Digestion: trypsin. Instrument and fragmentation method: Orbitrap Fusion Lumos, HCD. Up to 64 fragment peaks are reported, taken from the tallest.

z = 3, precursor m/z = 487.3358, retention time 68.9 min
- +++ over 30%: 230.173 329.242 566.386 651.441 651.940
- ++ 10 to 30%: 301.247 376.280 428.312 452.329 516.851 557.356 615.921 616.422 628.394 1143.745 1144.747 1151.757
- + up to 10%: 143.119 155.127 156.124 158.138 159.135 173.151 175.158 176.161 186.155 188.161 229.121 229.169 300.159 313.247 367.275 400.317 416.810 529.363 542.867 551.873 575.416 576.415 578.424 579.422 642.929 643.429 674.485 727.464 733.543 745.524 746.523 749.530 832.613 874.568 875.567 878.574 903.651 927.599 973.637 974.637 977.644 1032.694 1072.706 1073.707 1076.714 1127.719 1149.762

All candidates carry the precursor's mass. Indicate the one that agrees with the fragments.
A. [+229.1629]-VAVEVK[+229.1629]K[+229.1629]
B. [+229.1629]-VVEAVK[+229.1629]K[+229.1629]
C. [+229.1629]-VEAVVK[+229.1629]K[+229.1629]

Pick B, [+229.1629]-VVEAVK[+229.1629]K[+229.1629].

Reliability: high, 99%
Peak annotations: cleaved tag = 230.173; internal-VEA = 300.159; a1 = 301.247; b1 = 329.242; y2(2+) = 367.275; y1 = 376.280; a2 = 400.317; y3(2+) = 416.810; b2 = 428.312; y4(2+) = 452.329; y5(2+) = 516.851; a3 = 529.363; b6(2+) = 542.867; b3 = 557.356; y6(2+) = 566.386; b4 = 628.394; b5 = 727.464; y2 = 733.543; y3 = 832.613; y4 = 903.651; y5 = 1032.694